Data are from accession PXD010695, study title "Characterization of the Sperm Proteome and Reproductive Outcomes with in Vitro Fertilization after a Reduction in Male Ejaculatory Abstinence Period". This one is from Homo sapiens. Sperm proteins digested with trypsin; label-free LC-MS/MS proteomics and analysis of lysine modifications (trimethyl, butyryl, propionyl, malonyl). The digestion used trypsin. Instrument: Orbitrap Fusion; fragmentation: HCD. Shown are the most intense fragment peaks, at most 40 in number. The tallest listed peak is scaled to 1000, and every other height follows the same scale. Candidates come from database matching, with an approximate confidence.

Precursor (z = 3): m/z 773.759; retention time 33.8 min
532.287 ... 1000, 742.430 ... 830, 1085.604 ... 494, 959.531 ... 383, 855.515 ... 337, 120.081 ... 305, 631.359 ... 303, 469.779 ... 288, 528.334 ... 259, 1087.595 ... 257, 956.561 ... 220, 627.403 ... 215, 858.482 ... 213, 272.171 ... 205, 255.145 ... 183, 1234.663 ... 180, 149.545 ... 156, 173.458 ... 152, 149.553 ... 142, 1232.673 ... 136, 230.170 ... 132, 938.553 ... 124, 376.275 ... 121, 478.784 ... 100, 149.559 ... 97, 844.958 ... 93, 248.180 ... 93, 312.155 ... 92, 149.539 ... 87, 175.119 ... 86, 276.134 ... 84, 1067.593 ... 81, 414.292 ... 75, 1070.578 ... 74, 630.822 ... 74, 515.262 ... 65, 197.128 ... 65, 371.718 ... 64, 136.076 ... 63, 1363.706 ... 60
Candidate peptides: {"(tmt)-ALNVDLTEFQTNLVPYPR": 0.99}
Mods: a TMT 6/10/11-plex tag on the N-terminus
Formula: C103[13C]4H168N25[15N]O31
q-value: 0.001
Precursor neutral mass: 2318.255 Da
Specificity: one end was not made by the enzyme
Annotated peaks: {"y1 +R": 175.119, "y2 +P": 272.171, "y4 +PY": 532.287, "y5 +V": 631.359, "y7 +NL": 858.482, "y8 +T": 959.531, "y9 +Q": 1087.595, "y10 +F": 1234.663, "y11 +E": 1363.706, "b2 +(tmt)-AL": 414.292, "b3 +N": 528.334, "b4 +V": 627.403, "b5 +D": 742.430, "b6 +L": 855.515, "b7 +T": 956.561, "b8 +E": 1085.604, "b9 +F": 1232.673, "y2-NH3": 255.145, "y4-NH3": 515.262, "b7-H2O": 938.553, "b8-H2O": 1067.593, "int VP": 197.128, "int FQ": 276.134, "immonium F": 120.081, "immonium Y": 136.076, "cleaved tag": 230.170}